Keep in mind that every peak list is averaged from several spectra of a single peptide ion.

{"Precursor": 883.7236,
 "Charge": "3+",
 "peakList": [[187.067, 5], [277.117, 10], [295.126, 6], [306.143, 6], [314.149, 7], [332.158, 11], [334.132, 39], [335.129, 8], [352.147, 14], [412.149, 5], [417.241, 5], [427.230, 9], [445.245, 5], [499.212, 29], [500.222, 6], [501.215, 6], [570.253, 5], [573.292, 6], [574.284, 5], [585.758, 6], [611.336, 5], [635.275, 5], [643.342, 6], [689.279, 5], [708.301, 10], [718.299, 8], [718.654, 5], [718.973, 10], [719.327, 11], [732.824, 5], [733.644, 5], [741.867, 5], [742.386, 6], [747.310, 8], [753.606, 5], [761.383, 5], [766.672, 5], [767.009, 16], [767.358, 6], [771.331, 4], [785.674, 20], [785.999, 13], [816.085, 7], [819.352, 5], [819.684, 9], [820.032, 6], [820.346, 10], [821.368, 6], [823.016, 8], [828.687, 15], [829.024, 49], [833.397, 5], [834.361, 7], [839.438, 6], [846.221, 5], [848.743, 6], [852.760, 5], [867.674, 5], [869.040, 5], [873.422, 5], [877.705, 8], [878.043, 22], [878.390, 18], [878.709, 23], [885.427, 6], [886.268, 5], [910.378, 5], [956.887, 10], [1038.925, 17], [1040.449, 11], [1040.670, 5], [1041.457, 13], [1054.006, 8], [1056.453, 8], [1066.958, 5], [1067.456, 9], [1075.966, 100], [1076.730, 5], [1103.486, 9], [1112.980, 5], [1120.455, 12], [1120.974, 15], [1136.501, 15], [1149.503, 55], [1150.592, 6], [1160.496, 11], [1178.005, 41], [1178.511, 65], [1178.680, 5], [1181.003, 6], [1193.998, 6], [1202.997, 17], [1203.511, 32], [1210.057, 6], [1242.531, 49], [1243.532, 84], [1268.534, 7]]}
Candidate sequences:
1. LMSLQYHPESSPGPHDSDTAFGEF - 90%
Modified residues: none
Molecular formula: C117H165N29O40S
Intensity explained: 53%
Backbone bonds with an ion: 11 of 23
Peak identities: int(GE) (187.067), y2-H2O (277.117), y2 (295.126), b3-H2O (314.149), b3 (332.158), y3-H2O (334.132), y3-H2O 13C (335.129), y3 (352.147), b4-H2O (427.230), b4 (445.245), y4 (499.212), y4 13C (500.222), y5 (570.253), b5 (573.292), b6-NH3 (719.327), b7 (873.422), p-H2O^3 (877.705), p-NH3^3 (878.043), p-NH3^3 13C (878.390), p-NH3^3 13C2 (878.709), y19^2 (1038.925), b19^2 (1040.449), b20-H2O^2 (1066.958), b20-NH3^2 (1067.456), b20^2 (1075.966), b21^2 (1149.503), b22^2 (1178.005), b22^2 13C (1178.511), y22-H2O^2 (1193.998), y22^2 (1202.997), y22^2 13C (1203.511), b23^2 (1242.531), y23^2 (1268.534)

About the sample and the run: The sample was taken from Zea mays. Precursor fragmentation: CID.